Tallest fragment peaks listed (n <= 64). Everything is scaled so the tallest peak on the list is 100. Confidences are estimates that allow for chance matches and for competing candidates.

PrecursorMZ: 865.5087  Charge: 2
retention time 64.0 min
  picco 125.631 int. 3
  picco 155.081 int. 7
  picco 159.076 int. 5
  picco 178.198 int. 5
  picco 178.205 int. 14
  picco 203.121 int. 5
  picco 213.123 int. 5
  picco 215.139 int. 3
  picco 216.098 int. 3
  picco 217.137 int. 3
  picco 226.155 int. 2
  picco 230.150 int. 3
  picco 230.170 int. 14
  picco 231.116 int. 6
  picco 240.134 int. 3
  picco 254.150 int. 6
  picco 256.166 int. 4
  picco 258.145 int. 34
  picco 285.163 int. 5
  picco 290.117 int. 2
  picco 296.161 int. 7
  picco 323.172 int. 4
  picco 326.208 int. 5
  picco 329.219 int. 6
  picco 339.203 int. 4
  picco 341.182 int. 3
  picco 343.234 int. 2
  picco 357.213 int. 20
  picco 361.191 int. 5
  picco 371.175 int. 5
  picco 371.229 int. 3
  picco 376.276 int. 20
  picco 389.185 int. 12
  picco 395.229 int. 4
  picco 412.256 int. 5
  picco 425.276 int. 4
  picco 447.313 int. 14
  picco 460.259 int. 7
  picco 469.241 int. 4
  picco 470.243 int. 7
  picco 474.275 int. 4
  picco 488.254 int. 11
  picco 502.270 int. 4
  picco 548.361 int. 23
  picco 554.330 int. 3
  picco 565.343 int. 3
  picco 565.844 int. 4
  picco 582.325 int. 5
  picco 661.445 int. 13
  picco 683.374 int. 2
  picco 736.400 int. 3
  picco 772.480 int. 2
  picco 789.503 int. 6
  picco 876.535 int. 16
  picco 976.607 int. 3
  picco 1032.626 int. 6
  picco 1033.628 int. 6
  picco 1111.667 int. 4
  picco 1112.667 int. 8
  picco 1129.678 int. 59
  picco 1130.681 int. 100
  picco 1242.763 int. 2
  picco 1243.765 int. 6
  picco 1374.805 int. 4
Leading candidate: TGVVMIPGVSQLTAK(tmt), very strong
Mods: a TMT 6/10/11-plex tag on K15 | Formula: C74[13C]4H137N18[15N]O22S | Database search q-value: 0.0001 | Precursor neutral mass: 1729.003 Da
Matched peaks: 155.081 [internal-PG], 159.076 [b2], 203.121 [internal-VM-CO], 215.139 [internal-LT], 216.098 [internal-SQ], 230.150 [a3], 230.170 [intact tag], 231.116 [internal-VM], 240.134 [b3-H2O], 254.150 [internal-PGV], 256.166 [internal-GVV], 258.145 [b3], 329.219 [a4], 339.203 [b4-H2O], 341.182 [internal-PGVS], 357.213 [b4], 376.276 [y1], 447.313 [y2], 460.259 [a5], 469.241 [internal-PGVSQ], 470.243 [b5-H2O], 488.254 [b5], 548.361 [y3], 565.343 [y9++], 582.325 [internal-PGVSQL], 661.445 [y4], 772.480 [y5-NH3], 789.503 [y5], 876.535 [y6], 1032.626 [y8], 1033.628 [y8 13C], 1111.667 [y9-H2O], 1129.678 [y9], 1242.763 [y10]

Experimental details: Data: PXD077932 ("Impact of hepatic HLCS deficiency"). Material from Mus musculus was analysed. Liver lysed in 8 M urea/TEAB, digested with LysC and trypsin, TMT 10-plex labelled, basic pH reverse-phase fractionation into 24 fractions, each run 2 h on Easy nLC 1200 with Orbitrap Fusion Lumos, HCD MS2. Sample details: run type: fraction series; material: liver; genotype: Hlcs floxed; time: 24 h fasted; tmt mix: eGFP-injected control and iCre-injected Hlcs liver knockout; fraction: 8. Protein cleavage by trypsin. The measurements used Orbitrap Fusion Lumos as the mass spectrometer and HCD for fragmentation.